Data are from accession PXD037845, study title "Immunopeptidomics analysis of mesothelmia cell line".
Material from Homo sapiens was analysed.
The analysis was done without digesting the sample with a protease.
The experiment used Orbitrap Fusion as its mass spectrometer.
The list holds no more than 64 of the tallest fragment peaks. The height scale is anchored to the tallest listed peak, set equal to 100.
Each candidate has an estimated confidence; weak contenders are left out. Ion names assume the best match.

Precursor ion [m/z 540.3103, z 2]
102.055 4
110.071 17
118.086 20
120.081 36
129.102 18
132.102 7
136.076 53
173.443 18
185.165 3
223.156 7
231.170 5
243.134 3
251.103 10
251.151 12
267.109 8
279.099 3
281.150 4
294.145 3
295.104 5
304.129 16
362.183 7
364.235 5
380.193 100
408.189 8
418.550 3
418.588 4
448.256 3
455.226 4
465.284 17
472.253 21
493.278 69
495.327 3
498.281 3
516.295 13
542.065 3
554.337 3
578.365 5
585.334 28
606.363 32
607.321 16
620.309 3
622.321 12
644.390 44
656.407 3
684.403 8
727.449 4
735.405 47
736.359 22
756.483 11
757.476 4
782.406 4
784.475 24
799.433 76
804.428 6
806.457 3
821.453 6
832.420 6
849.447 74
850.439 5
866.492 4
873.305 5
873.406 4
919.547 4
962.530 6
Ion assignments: {"118.086": "y1", "231.170": "y2", "243.134": "b2", "380.193": "b3", "493.278": "b4", "606.363": "b5", "735.405": "b6", "849.447": "b7", "962.530": "b8", "362.183": "b3-H2O", "832.420": "b7-NH3", "465.284": "a4", "578.365": "a5", "821.453": "a7", "364.235": "int(HII)", "102.055": "immonium E", "110.071": "immonium H"}
ID: IEHIIENIV, 0.99
Molecular formula: C49H82N12O15 | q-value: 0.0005 | Species: Homo sapiens | Measured neutral mass: 1078.606 Da